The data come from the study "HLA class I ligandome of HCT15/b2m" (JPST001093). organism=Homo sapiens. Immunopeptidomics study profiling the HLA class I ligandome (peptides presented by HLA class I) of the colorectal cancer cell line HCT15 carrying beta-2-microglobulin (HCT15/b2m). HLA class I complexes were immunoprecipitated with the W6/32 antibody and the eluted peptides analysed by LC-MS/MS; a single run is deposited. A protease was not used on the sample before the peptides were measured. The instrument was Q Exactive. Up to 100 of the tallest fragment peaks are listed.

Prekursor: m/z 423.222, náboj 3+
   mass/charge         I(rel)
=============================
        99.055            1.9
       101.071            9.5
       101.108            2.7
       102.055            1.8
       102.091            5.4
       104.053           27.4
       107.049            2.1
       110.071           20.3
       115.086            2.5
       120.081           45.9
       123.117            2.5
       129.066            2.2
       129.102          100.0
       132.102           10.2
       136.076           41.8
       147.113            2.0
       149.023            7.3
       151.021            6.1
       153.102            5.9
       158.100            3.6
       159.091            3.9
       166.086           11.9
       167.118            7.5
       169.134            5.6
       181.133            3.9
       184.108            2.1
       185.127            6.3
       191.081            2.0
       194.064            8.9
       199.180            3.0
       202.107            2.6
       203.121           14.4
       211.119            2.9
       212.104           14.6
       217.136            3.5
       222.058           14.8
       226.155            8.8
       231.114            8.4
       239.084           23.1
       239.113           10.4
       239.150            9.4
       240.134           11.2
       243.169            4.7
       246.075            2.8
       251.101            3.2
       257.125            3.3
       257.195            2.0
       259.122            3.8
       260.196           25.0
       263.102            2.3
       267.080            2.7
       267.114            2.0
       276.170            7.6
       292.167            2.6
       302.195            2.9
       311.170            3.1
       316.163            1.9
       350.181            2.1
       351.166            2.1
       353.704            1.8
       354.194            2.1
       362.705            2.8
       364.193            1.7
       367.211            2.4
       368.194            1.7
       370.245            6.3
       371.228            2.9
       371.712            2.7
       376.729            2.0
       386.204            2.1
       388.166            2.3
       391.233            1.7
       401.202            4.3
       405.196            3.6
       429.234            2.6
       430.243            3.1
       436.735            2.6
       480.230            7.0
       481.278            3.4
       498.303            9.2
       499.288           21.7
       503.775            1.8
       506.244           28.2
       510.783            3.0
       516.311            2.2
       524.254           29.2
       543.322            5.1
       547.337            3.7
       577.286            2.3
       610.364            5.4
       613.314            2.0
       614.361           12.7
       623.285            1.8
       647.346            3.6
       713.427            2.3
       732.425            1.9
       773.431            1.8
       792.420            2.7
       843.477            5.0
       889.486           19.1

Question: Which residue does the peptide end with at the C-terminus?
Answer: L/I, leucine or isoleucine.

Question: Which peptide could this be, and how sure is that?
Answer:
1. KYMTPMQQKL 0.99

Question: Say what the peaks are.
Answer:
101.07	Imm-Q
101.11	a1
104.05	Imm-M
132.10	y1
136.08	Imm-Y
212.10	b3++
243.17	y2-NH3
260.20	y2
292.17	b2
364.19	y6-NH3++
370.25	y3-H2O
371.23	y3-NH3
388.17	internal-MQQ
405.20	b3-H2O
480.23	y8-NH3++
498.30	y4-H2O
499.29	y4-NH3
506.24	b4-H2O
516.31	y4
524.25	b4
613.31	internal-PMQQK
647.35	y5

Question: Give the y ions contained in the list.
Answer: y1, y2, y4 and y5.

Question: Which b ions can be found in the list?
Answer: b2, b3 and b4.

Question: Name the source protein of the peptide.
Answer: Protein polybromo-1 (PBRM1, Q86U86), residues 653 to 662.